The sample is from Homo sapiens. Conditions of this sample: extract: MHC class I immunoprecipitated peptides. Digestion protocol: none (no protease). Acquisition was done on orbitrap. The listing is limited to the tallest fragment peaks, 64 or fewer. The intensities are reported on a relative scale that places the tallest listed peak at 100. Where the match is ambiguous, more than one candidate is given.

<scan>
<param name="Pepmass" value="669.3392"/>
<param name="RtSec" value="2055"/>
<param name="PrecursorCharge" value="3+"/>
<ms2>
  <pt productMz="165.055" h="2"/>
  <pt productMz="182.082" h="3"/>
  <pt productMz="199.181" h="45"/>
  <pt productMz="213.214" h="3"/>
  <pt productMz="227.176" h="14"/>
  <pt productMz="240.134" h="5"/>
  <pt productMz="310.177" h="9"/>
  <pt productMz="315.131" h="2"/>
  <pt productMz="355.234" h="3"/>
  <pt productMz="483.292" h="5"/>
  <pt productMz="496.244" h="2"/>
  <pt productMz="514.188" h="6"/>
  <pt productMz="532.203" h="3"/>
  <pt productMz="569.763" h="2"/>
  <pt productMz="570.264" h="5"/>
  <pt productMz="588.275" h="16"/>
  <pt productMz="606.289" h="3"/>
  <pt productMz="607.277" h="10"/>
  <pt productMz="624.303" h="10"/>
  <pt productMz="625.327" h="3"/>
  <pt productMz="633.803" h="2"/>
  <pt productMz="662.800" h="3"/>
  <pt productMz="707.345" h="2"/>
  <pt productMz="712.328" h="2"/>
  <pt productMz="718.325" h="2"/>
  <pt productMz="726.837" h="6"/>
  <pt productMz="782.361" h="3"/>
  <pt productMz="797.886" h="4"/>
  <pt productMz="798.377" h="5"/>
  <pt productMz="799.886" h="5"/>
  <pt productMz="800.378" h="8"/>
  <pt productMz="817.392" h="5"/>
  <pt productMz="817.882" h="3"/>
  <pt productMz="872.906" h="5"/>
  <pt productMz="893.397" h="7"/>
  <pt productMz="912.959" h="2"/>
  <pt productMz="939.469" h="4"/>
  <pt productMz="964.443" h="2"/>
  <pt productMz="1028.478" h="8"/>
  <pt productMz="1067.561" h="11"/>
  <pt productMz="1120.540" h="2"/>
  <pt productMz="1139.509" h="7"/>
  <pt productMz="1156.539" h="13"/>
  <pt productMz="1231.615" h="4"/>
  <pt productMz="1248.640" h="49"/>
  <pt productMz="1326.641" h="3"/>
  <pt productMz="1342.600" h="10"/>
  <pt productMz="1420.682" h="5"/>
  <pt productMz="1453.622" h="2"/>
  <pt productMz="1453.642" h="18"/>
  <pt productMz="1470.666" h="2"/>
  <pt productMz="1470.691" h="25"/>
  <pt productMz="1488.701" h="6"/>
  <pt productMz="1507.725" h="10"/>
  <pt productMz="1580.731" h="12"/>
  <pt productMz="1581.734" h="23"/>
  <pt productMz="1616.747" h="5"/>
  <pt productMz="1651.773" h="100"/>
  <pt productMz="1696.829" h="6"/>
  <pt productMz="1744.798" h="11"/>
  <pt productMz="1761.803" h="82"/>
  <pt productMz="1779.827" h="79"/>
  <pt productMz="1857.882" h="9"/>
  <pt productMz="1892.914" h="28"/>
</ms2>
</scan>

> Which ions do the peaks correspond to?
182.082 y1 | 199.181 a2 | 227.176 b2 | 310.177 y2 | 315.131 internal QGE | 355.234 b3 | 496.244 y4 | 606.289 y5-H2O | 607.277 y5-NH3 | 624.303 y5 | 625.327 b7-H2O | 797.886 y15 2+ | 817.392 y16-H2O 2+ | 817.882 y16-NH3 2+ | 893.397 y8 | 912.959 b18 2+ | 964.443 y9 | 1120.540 y10 | 1231.615 y11-NH3 | 1248.640 y11 | 1420.682 y13 | 1507.725 y14 | 1651.773 y16 | 1696.829 b17 | 1761.803 y17-H2O | 1779.827 y17 | 1892.914 y18

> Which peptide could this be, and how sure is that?
* LLQGSSGDKRAPGDQGEKY (prob. 99%)

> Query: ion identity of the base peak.
m/z 1651.773: y16, the last 16 residues (GSSGDKRAPGDQGEKY), charge 1+.

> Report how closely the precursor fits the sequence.
Theory gives m/z 669.3361; the error is then +4.6 ppm.